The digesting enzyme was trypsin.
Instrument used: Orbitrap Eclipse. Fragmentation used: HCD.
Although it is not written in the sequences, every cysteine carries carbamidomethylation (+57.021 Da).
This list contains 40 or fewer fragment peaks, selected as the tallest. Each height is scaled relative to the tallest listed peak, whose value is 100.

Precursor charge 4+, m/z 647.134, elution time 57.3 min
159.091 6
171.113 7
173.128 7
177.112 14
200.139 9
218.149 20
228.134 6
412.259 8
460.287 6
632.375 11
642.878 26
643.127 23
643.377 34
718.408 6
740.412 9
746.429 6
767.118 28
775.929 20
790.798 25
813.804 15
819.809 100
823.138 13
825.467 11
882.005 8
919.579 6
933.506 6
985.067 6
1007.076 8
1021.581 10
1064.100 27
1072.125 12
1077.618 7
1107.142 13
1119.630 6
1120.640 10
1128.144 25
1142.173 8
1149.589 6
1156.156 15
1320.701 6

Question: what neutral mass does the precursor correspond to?
Neutral mass: 2584.507 Da; formula: (m/z − 1.00728) × 4.

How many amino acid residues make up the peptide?
Residues: 24.

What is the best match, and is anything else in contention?
KSAPARIVIVASELYRLSSVNLAK
Confidence: 0.99

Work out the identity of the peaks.
int. VA = 171.113; y2-H2O = 200.139; y2 = 218.149; b5 2+ = 228.134; b8 2+ = 412.259; b9-NH3 2+ = 460.287; y11 2+ = 632.375; precursor-NH3 4+ = 642.878; precursor-NH3 4+ iso1 = 643.127; precursor-NH3 4+ iso2 = 643.377; y7 = 718.408; y13 2+ = 740.412; y21 3+ = 767.118; y14 2+ = 775.929; y22 3+ = 790.798; b23 3+ = 813.804; y23 3+ = 819.809; y15 2+ = 825.467; y16 2+ = 882.005; b9-NH3 = 919.579; b19 2+ = 1021.581; b21-NH3 2+ = 1119.630; b21 2+ = 1128.144

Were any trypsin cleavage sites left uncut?
Missed cleavages: 3; C-terminal to K1, R6 and R16.